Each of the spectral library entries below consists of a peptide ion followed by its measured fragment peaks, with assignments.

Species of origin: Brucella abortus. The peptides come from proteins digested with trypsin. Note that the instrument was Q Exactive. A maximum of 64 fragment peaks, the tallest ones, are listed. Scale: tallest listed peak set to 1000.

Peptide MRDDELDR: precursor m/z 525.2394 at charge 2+
936.492/114
875.361/437 "b7"
773.430/692
762.321/355
756.393/97
647.250/313 "b5"
645.361/362
532.275/91 "y4"
518.204/166 "b4"
516.719/131
465.195/418
403.232/136 "y3"
383.196/87
378.703/109
306.117/84
271.120/120 "b2-NH3"
249.161/508
175.120/933 "y1"
152.058/129
136.073/1000
129.103/164
Certainty: confident